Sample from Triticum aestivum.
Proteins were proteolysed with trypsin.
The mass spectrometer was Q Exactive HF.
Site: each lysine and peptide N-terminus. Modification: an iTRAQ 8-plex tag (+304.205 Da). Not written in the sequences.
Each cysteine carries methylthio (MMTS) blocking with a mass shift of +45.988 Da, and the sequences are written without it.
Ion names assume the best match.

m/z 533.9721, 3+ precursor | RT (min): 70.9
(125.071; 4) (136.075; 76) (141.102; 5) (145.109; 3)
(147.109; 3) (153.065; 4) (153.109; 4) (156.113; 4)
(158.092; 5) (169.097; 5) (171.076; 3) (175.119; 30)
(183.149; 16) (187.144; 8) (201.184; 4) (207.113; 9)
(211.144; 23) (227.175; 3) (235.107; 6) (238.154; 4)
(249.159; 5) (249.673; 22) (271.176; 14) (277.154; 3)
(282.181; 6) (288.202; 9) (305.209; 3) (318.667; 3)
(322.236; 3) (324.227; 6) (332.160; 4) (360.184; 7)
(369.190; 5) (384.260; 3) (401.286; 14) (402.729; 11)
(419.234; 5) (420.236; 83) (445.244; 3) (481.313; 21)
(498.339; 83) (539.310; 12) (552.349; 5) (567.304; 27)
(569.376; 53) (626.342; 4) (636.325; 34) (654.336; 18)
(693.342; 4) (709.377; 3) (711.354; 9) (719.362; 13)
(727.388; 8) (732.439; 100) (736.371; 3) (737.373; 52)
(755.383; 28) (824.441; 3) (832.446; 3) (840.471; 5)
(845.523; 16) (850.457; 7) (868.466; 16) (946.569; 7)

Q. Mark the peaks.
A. 732.44: y6, 420.24: b1, 498.34: y4, 136.08: Imm-Y, 569.38: y5, 737.37: b4-H2O, 636.33: b3-H2O, 175.12: y1, 755.38: b4, 567.30: b2, 211.14: PL internal, 249.67: y4²⁺, 481.31: y4-NH3, 654.34: b3, 868.47: b5, 183.15: PL-CO internal, 845.52: y7, 271.18: y2-NH3, 401.29: y3, 539.31: a2, 207.11: FS-CO internal, 288.20: y2, 727.39: a4, 850.46: b5-H2O, 946.57: y8, 324.23: PLI internal, 235.11: FS internal, 282.18: APL internal, 249.16: LY-CO internal, 552.35: y5-NH3, 158.09: y1-NH3, 169.10: AP internal, 840.47: a5, 141.10: AP-CO internal, 626.34: a3, 332.16: YAP internal, 445.24: LYAP internal, 277.15: LY internal, 384.26: y3-NH3, 227.18: LI internal

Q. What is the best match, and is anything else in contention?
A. DFSTLYAPLIR
Estimated confidence: almost certain

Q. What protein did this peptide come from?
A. Ribulose bisphosphate carboxylase/oxygenase activase, chloroplastic (CFC21_052578, A0A9R1G912), residues 276 to 286; the same sequence is also encoded elsewhere (other genes: 20).

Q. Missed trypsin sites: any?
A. The peptide contains none.

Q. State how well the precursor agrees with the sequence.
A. Error in ppm: -1.9 (calculated m/z 533.9731).